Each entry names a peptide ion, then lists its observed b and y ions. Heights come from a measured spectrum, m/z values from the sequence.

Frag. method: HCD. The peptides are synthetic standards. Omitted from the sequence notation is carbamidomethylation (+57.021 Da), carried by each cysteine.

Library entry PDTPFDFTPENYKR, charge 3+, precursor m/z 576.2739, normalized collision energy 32
[806.4155:100] y6
[403.7114:67] y6 2+
[213.0870:35] b2
[707.3435:34] y11 2+
[673.2828:28] b6
[757.8674:22] y12 2+
[907.4632:21] y7
[314.1347:18] b3
[709.3628:15] y5
[580.3202:14] y4
[175.1190:13] y1
[454.2352:12] y7 2+
[820.3512:10] b7
[658.8171:7] y10 2+
[585.2829:7] y9 2+
[1054.5316:6] y8
[527.7695:5] y8 2+
[1169.5586:4] y9
[411.1874:3] b4

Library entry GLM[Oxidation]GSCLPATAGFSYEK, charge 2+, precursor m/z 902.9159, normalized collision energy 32
[1070.5153:100] y10
[730.3406:18] y6
[801.3777:17] y7
[526.2507:17] y4
[1487.6835:17] y14
[1183.5994:15] y11
[1343.6300:14] y12
[318.1482:11] b3
[171.1128:10] b2
[147.1128:9] y1
[462.2017:7] b5
[973.4625:7] y9
[673.3192:7] y5
[622.2324:6] b6

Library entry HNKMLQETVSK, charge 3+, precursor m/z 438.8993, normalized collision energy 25
[563.3035:100] y5
[589.3159:82] y10 2+
[147.1128:77] y1
[234.1448:76] y2
[691.3621:75] y6
[491.7424:55] b8 2+
[541.2766:45] b9 2+
[434.2609:44] y4
[312.6679:40] b5 2+
[804.4462:35] y7
[624.3286:26] b5
[584.7926:26] b10 2+
[376.6972:23] b6 2+
[252.1091:20] b2
[935.4866:13] y8
[402.7267:12] y7 2+
[380.2041:11] b3
[511.2446:11] b4
[441.2185:11] b7 2+
[346.1847:9] y6 2+
[333.2133:9] y3

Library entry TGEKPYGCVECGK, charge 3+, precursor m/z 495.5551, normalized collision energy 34
[364.1649:100] y3
[493.2075:84] y4
[147.1128:66] y1
[1069.4441:61] y9
[592.2759:60] y5
[204.1343:55] y2
[159.0764:51] b2
[692.3052:40] y12 2+
[809.3281:32] y7
[599.2732:31] y10 2+
[535.2257:31] y9 2+
[676.3301:22] b6
[752.3066:21] y6
[972.3914:15] y8
[288.1190:14] b3
[893.3822:14] b8
[733.3515:12] b7
[367.1794:8] b7 2+
[416.2140:7] b4
[376.6569:6] y6 2+

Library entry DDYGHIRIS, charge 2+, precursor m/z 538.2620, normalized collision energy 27
[423.2350:100] y7 2+
[429.1987:45] b7 2+
[682.3995:38] y6
[488.3191:35] y4
[485.7407:31] b8 2+
[480.7485:30] y8 2+
[375.2350:26] y3
[341.7034:26] y6 2+
[313.1927:25] y5 2+
[625.3780:20] y5
[588.2049:16] b5
[231.0612:12] b2
[845.4628:8] y7
[701.2889:6] b6
[394.1245:5] b3
[857.3900:5] b7
[219.1339:4] y2
[110.0706:4] immonium H
[451.1460:4] b4
[106.0499:3] y1
[970.4741:1] b8

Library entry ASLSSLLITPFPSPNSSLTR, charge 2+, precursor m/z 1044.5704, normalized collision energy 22
[1202.6165:100] y11
[1303.6641:65] y12
[886.5244:34] b9
[785.4767:26] b8
[672.3926:26] b7
[1416.7482:23] y13
[958.4952:21] y9
[559.3086:11] b6
[1529.8323:10] y14
[774.4105:7] y7
[175.1190:7] y1
[1130.6456:4] b11
[865.4778:4] y16 2+

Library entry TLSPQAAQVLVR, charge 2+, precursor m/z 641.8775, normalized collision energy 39
[756.4727:100] y7
[175.1190:86] y1
[215.1390:67] b2
[981.5840:62] y9
[685.4355:53] y6
[884.5312:46] y8
[1068.6160:30] y10
[614.3984:26] y5
[491.2956:22] y9 2+
[387.2714:21] y3
[486.3398:18] y4
[274.1874:12] y2
[302.1711:10] b3